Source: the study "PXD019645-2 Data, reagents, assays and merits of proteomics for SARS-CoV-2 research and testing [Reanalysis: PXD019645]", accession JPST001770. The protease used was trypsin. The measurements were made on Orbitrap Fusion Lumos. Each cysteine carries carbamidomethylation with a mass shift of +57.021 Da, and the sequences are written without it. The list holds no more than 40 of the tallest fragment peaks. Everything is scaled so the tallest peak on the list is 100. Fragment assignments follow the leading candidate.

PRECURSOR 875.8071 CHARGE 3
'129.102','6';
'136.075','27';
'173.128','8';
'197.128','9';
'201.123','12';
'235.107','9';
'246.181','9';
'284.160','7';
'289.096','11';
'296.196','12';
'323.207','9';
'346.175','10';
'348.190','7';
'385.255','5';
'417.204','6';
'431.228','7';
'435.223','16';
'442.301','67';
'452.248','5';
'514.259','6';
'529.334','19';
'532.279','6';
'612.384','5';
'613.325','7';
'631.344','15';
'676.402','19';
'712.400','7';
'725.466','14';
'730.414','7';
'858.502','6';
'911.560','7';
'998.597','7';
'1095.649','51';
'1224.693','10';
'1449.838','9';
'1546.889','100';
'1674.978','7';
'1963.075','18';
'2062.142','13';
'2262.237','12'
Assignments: imm. Y = 136.075, a2 = 173.128, b2 = 201.123, int. YA = 235.107, int. CQ = 289.096, int. KPP = 323.207, b3-H2O = 346.175, y3 = 385.255, b4 = 435.223, int. PPKE = 452.248, y5 = 612.384, y6 = 725.466, y8 = 911.560, y9 = 998.597, y10 = 1095.649, y11 = 1224.693, y13 = 1449.838, y14 = 1546.889, y15 = 1674.978, y17 = 1963.075, y18 = 2062.142, y20 = 2262.237
Call: LSYAEVCQKPPKEPSSVLVQPLR [0.99]
Mods: only the fixed ones; Molecular formula: C117H193N31O35S; Share of listed intensity explained: 62%; Backbone bonds with an ion: 15 of 22; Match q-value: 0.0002; Observed mass: 2624.399 Da; Stretches of unproven order: L1-S2, C7-Q8, P11-K12, S16-V17, V19-Q20, P21-R23